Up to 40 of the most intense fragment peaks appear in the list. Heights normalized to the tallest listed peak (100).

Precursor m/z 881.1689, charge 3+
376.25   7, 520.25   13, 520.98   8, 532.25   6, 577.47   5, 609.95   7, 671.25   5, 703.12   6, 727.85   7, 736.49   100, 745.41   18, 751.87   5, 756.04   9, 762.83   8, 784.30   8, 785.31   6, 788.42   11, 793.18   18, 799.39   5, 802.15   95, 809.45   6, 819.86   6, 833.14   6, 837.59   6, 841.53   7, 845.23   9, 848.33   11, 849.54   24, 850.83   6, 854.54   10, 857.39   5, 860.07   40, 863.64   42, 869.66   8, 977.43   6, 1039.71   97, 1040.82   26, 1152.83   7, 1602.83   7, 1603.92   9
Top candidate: [+229.1629]-SSGNAATSGNAATK[+42.0106]IPTPIVGVK[+229.1629]
Confidence in the match: highly likely
Other contenders: none
Chemical formula: C109[13C]8H199N29[15N]2O37
Precursor error: -0.1 ppm
Backbone bonds with an ion: 6 of 22
Fragment assignments: 520.25 [y8++]; 532.25 [y3+]; 609.95 [b12++]; 727.85 [y20+++]; 736.49 [b14-H2O++]; 745.41 [b14++]; 793.18 [b15-H2O++]; 802.15 [b15++]; 850.83 [b16++]; 860.07 [y15-H2O++]; 1039.71 [y8+]; 1040.82 [y8+ iso1]; 1152.83 [y9+]; 1602.83 [b15+]; 1603.92 [b15+ iso1]

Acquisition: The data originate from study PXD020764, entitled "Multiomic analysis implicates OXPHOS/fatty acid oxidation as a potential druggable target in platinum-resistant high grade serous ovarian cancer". Sample species: Homo sapiens. Protein cleavage by trypsin. Spectra were acquired by CID fragmentation; the instrument was Orbitrap Fusion. Fragment masses are of low resolution, good to about 0.5 m/z.